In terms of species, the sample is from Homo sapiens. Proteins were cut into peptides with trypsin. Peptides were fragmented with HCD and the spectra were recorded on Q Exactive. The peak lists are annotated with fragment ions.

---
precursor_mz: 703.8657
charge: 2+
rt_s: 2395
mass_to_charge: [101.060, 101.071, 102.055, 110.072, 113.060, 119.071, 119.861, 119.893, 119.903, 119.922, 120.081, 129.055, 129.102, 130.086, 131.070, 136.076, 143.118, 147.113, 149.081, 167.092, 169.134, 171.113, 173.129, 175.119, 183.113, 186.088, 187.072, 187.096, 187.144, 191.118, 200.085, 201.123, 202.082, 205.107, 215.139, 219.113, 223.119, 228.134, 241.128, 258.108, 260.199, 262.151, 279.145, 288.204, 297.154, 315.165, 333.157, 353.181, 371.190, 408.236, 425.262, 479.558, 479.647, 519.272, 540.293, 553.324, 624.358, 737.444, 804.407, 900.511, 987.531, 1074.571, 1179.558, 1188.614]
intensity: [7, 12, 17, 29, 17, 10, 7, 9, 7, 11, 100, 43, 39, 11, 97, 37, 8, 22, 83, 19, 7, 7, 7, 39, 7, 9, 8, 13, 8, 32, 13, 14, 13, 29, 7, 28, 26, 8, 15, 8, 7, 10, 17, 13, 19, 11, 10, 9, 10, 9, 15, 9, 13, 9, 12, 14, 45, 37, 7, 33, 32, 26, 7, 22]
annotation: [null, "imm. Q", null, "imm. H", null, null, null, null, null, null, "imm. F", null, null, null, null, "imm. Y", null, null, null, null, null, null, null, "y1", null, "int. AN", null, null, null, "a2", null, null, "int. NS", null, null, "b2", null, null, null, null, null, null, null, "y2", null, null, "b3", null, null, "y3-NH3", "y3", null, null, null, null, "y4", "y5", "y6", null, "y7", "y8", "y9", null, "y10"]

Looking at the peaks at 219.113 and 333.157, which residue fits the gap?
The interval measures 114.044 and matches asparagine (N), residue mass 114.043.

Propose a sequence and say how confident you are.
FANSSYLAQHIR (confidence 0.99)